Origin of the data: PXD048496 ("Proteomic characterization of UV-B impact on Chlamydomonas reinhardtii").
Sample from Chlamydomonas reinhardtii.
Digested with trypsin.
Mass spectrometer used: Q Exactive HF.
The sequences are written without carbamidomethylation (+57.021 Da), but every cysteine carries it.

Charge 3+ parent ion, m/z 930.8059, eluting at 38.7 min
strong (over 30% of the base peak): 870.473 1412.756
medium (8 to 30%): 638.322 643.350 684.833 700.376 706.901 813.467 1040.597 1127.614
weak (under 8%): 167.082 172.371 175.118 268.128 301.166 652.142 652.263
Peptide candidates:
1) APRPTDAPSAIDDAPSTSGLGLGGGVASPR (very likely, 90%)
Modifications: none
Molecular formula: C117H192N36O43
Bond coverage: 9 of 29
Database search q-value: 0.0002
Protein match: Cytochrome c biogenesis protein CCS1, chloroplastic (CCS1, Q8GTZ9)
Residues: 71-100
Neutral mass: 2789.396 Da
Residues the ladder does not order: A1-D6, A7-A14, P15-T17, G19-L20, G24-P29
Fragment assignments: 175.118 is y(1)+, 638.322 is b(6)+, 643.350 is y(7)+, 700.376 is y(8)+, 813.467 is y(9)+, 870.473 is y(10)+, 1040.597 is y(12)+, 1127.614 is y(13)+, 1412.756 is y(16)+